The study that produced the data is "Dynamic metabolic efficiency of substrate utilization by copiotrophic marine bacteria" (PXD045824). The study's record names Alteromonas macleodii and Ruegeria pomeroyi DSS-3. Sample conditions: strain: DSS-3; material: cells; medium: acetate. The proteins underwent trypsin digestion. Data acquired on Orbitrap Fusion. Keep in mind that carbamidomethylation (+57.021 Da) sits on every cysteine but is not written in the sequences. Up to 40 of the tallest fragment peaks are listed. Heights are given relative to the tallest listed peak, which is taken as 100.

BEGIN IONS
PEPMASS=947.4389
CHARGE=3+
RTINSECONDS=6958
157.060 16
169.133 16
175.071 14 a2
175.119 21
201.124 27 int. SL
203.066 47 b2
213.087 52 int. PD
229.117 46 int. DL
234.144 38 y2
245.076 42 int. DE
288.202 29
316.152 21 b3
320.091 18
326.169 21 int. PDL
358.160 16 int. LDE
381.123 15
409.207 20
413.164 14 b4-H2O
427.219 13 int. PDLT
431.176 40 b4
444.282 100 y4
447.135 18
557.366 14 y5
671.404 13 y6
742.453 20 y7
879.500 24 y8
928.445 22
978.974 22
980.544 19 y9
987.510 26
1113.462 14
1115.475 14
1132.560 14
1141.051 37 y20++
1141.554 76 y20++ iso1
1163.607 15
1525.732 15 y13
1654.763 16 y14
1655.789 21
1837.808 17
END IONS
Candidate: SDLDEPDLTSLEDEDWTHANLPLSK
Confidence: high, 99%
Lower-ranked matches: none found
Molecular formula: C122H186N30O48
Bond coverage: 13 of 24
Organism: Ruegeria pomeroyi
Observed mass: 2839.295 Da